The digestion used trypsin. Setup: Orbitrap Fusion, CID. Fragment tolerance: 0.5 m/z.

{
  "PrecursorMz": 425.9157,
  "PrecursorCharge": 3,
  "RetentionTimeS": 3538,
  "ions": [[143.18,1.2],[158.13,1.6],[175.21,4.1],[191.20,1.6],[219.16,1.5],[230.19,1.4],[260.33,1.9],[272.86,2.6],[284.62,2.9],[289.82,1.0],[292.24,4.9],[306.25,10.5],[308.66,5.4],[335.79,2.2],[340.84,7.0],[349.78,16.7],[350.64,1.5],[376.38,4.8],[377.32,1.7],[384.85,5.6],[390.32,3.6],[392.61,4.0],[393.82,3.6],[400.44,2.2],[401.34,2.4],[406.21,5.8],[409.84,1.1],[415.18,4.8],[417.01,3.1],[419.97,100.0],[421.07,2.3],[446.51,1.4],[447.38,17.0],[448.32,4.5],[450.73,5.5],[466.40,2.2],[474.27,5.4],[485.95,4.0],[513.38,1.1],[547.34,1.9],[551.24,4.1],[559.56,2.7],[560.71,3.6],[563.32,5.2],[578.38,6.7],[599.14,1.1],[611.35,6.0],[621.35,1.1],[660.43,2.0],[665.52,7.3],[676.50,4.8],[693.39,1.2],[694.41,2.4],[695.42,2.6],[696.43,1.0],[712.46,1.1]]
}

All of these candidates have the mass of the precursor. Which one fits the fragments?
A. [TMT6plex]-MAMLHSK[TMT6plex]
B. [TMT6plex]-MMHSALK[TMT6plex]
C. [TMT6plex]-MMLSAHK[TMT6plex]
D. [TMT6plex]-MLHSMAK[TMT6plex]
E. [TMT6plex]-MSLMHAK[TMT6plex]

Answer D: [TMT6plex]-MLHSMAK[TMT6plex].

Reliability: 0.95
Fragment matches: y1+ 376.38, y2+ 447.38, y3+ 578.38, y4+ 665.52, b2+ 474.27, b3+ 611.35, b4++ 349.78, b6++ 450.73, b3++ or y6+++ 306.25, prec-H2O+++ 419.97, y1+ isotope 377.32, y2+ isotope 448.32